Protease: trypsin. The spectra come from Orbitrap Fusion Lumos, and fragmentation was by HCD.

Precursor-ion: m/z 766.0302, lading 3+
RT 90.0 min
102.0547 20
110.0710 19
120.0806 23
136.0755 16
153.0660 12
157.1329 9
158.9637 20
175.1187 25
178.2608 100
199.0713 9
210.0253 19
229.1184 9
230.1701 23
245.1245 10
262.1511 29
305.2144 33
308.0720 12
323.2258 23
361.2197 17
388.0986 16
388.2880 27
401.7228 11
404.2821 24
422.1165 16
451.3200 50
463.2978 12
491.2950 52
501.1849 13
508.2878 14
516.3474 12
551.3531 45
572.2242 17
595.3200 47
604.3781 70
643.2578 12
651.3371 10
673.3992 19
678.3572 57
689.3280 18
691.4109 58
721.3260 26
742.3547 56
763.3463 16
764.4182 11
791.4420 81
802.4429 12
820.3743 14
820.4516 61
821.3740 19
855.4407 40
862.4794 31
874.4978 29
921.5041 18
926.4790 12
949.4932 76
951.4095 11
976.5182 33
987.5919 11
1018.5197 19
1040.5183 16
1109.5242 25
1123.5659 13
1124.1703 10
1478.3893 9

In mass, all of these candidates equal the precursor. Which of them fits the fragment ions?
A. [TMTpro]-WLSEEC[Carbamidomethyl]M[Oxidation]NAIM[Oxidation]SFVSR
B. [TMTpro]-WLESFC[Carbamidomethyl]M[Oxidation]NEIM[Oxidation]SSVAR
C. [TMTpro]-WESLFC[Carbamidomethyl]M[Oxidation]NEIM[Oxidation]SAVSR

Answer: A ([TMTpro]-WLSEEC[Carbamidomethyl]M[Oxidation]NAIM[Oxidation]SFVSR). The matched b and y ions number 15 for A, 4 for B and 5 for C.

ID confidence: 99%
Fragment ions: 791.4420 y7-64, 949.4932 b5, 604.3781 b2, 820.4516 b4, 691.4109 b3, 678.3572 y6-64, 742.3547 y6, 491.2950 b1, 595.3200 y5, 855.4407 y7, 976.5182 y9-64, 305.2144 cleaved tag, 862.4794 y8-64, 262.1511 y2, 175.1187 y1, 1109.5242 b6, 120.0806 F immonium, 102.0547 E immonium, 673.3992 b3-18, 921.5041 a5, 361.2197 y3, 1040.5183 y9, 422.1165 internal C[Carbamidomethyl]M[Oxidation]N, 508.2878 y4, 926.4790 y8, 463.2978 a1, 308.0720 internal C[Carbamidomethyl]M[Oxidation], 802.4429 b4-18, 245.1245 y2-17